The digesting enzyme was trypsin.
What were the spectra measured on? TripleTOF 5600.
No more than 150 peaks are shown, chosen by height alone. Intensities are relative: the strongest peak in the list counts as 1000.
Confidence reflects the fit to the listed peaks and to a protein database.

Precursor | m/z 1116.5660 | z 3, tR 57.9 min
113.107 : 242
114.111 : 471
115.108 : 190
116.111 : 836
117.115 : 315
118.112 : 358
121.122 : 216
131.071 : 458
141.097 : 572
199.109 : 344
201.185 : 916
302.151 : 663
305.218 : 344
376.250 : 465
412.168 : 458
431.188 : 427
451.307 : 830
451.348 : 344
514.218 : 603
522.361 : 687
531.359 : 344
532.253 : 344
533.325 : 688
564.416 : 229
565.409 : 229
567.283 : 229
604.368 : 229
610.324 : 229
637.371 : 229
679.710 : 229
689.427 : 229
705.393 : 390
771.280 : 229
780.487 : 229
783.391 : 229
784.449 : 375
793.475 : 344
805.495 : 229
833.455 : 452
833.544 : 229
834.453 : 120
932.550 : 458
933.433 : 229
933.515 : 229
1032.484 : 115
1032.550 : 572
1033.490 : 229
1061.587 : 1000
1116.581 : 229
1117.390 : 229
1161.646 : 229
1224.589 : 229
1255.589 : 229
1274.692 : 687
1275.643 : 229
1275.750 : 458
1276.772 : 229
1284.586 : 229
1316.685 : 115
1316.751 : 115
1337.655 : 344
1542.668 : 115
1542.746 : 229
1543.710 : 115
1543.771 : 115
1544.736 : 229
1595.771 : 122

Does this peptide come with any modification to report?
Yes: an iTRAQ 8-plex tag on the N-terminus, methylthio (MMTS) blocking on C21 and an iTRAQ 8-plex tag on K25.

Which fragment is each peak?
522.36 is y2 +AK[+304.2054]; 637.37 is y3 +D; 784.45 is y4 +F; 933.43 is y5 +C[+45.9877]; 1316.69 is y9; 1542.75 is y11 +PE; 533.33 is b2 +[+304.2054]-ID; 604.37 is b3 +A; 833.46 is b5 +TQ; 932.55 is b6 +V; 1061.59 is b7 +E; 1274.69 is b9 +VN; 302.15 is internal PFG; 610.32 is internal PEGQVV; 113.11 is reporter ion; 114.11 is reporter ion; 115.11 is reporter ion; 116.11 is reporter ion; 117.12 is reporter ion; 118.11 is reporter ion; 121.12 is reporter ion; 834.45 is b5 isotope

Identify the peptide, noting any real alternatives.
[+304.2054]-IDATQVEVNPFGETPEGQVVC[+45.9877]FDAK[+304.2054]
Confidence: 99%
Next best: -

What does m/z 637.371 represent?
m/z 637.371 is y3: the last 3 residues (DAK), charge 1+.

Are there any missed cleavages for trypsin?
Missed sites: 0.

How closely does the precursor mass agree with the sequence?
With a calculated m/z of 1116.5631, the error comes to +2.6 ppm.

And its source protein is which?
Succinate--CoA ligase [GDP-forming] subunit beta, mitochondrial (SUCLG2, Q96I99), residues 235 to 259.